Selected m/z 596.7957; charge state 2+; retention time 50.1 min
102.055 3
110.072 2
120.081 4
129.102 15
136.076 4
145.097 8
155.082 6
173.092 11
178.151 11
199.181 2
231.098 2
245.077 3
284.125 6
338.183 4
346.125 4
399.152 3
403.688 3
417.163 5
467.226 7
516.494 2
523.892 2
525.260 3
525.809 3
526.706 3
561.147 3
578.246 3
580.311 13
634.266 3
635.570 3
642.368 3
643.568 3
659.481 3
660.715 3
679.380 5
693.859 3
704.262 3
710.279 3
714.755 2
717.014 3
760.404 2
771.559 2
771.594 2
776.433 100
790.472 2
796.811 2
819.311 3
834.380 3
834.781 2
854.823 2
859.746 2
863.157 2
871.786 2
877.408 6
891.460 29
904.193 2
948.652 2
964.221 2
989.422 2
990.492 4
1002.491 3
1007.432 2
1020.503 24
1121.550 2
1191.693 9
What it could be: {"ATEDPVLERY": 0.99}
Elemental formula: C52H81N13O19; Precursor error: -0.3 ppm; Backbone bonds with an ion: 8 of 9; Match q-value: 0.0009; Protein match: POC1 centriolar protein homolog B (POC1B, Q8TC44); Order not fixed by the main ion series: R9-Y10
Ions assigned:
102.055 3 E immonium
110.072 2 unknown
120.081 4 unknown
129.102 15 unknown
136.076 4 Y immonium
145.097 8 a2
155.082 6 b2-H2O
173.092 11 b2
178.151 11 unknown
199.181 2 unknown
231.098 2 internal TE
245.077 3 internal ED
284.125 6 b3-H2O
338.183 4 y2
346.125 4 internal TED
399.152 3 b4-H2O
403.688 3 unknown
417.163 5 b4
467.226 7 y3
516.494 2 unknown
523.892 2 unknown
525.260 3 unknown
525.809 3 unknown
526.706 3 unknown
561.147 3 unknown
578.246 3 unknown
580.311 13 y4
634.266 3 unknown
635.570 3 unknown
642.368 3 unknown
643.568 3 unknown
659.481 3 unknown
660.715 3 unknown
679.380 5 y5
693.859 3 unknown
704.262 3 unknown
710.279 3 unknown
714.755 2 unknown
717.014 3 unknown
760.404 2 unknown
771.559 2 unknown
771.594 2 unknown
776.433 100 y6
790.472 2 unknown
796.811 2 unknown
819.311 3 unknown
834.380 3 unknown
834.781 2 unknown
854.823 2 unknown
859.746 2 unknown
863.157 2 unknown
871.786 2 unknown
877.408 6 unknown
891.460 29 y7
904.193 2 unknown
948.652 2 unknown
964.221 2 unknown
989.422 2 unknown
990.492 4 unknown
1002.491 3 y8-H2O
1007.432 2 unknown
1020.503 24 y8
1121.550 2 y9
1191.693 9 unknown

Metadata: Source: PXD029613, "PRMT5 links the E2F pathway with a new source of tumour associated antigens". The sample comes from Homo sapiens. Conditions of this sample: strain: HCT116; material: colon cancer cells. The peptides under study were measured in the absence of a protease digestion step. Source instrument: Orbitrap Fusion Lumos.